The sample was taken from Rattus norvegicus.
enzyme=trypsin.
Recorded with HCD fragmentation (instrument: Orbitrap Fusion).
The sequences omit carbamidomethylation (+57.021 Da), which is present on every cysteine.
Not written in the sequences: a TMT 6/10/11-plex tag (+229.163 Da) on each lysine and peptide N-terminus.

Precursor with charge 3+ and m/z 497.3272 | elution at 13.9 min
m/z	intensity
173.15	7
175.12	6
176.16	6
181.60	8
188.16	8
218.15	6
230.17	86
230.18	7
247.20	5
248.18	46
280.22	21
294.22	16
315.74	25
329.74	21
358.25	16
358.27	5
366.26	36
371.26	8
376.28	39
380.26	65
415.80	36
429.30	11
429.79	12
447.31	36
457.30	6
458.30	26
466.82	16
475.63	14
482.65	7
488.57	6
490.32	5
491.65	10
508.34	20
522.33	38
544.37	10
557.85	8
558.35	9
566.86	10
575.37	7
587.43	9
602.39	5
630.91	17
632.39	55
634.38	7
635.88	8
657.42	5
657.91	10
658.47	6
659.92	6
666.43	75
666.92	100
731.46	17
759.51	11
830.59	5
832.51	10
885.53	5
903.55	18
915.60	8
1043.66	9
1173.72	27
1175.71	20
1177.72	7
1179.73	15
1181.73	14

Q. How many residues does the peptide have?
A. 8 residues.

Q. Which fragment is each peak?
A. 376.28 y(1) +K | 447.31 y(2) +A | 575.37 y(3) +Q | 632.39 y(4) +G | 731.46 y(5) +V | 832.51 y(6) +T | 903.55 y(7) +A | 587.43 b(1) +K | 294.22 b(1)^2+ | 658.47 b(2) +A | 329.74 b(2)^2+ | 759.51 b(3) +T | 380.26 b(3)^2+ | 429.79 b(4)^2+ +V | 915.60 b(5) +G | 458.30 b(5)^2+ | 1043.66 b(6) +Q | 522.33 b(6)^2+ | 557.85 b(7)^2+ +A | 358.27 y(1)-H2O | 429.30 y(2)-H2O | 558.35 y(3)-NH3 | 885.53 y(7)-H2O | 371.26 b(3)-H2O^2+ | 491.65 parent-NH3^3+ | 230.17 intact tag

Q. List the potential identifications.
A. KATVGQAK (very strong)